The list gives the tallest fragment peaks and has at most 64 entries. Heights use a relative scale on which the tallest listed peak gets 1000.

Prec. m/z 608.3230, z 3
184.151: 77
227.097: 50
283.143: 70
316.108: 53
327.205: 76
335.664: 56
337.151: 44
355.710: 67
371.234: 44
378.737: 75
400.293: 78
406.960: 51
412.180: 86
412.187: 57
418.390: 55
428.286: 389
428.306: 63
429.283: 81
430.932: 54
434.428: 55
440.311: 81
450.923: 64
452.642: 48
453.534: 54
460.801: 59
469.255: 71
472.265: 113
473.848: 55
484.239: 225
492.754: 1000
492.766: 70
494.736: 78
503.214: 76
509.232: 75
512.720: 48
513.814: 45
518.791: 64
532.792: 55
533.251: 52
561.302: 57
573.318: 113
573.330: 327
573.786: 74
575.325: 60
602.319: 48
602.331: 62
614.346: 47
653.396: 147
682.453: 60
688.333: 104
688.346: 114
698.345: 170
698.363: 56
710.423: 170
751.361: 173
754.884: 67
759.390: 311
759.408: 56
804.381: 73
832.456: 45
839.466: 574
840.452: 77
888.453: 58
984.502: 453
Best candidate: KVSLPQGEPQGEPLEKS
Estimated probability: 99%
Lower-ranked matches: none in contention
Chemical formula: C79H131N21O28 | Theoretical neutral mass: 1821.9472 Da | Cleavages seen: 8 of 16 | From protein: Corneodesmosin (Cdsn, Q7TPC1) | Position in protein: 545-561
Annotated peaks: y5 at 573.33; y7 at 759.39; y9 at 984.50; y9^2 at 492.75; y13^2 at 698.35; y14^2 at 754.88; b4 at 428.29; b6 at 653.40; b6^2 at 327.21; b7 at 710.42; b7^2 at 355.71; b8 at 839.47; b10^2 at 532.79; b11^2 at 561.30; y9-NH3^2 at 484.24; a4 at 400.29; precursor-H2O^3 at 602.32

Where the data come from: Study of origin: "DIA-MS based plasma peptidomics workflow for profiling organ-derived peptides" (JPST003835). Sample from Mus musculus. The workflow contained no protease digestion step. The peptides were measured on timsTOF HT.